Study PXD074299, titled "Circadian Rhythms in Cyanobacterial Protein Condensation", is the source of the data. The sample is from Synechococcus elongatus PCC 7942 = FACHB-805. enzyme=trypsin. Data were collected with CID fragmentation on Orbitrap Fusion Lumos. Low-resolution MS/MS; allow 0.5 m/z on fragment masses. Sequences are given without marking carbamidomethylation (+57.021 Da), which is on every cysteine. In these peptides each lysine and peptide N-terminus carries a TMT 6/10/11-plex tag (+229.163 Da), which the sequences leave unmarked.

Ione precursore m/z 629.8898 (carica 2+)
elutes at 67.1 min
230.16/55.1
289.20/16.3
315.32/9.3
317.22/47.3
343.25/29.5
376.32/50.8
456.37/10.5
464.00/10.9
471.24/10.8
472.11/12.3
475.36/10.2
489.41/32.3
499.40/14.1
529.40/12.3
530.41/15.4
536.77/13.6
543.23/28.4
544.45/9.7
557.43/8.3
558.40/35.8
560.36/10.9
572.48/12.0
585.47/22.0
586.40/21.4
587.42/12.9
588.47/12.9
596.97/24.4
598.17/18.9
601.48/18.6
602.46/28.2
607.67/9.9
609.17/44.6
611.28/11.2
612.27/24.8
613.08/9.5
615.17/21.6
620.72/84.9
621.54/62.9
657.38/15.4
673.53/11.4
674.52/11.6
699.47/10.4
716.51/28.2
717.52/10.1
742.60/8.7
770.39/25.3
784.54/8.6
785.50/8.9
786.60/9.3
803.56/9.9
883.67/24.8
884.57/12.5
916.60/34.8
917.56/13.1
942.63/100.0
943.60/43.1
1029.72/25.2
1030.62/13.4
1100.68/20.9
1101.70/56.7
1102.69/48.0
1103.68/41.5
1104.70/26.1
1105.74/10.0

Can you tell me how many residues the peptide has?
Its length is 7 residues.

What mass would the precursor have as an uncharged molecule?
1257.765 Da, calculated as (m/z − 1.00728) × 2.

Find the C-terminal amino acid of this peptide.
K, that is, lysine.

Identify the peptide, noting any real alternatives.
SPENLLK
Confidence: 95%
Runners-up: none

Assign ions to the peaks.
{"a1": 289.20, "b1": 317.22, "y1": 376.32, "y2": 489.41, "b3": 543.23, "y3-NH3": 585.47, "y3": 602.46, "precursor-H2O(2+)": 620.72, "b4": 657.38, "y4-NH3": 699.47, "y4": 716.51, "y4 13C": 717.52, "b5": 770.39, "b6": 883.67, "b6 13C": 884.57, "y6": 942.63, "y6 13C": 943.60}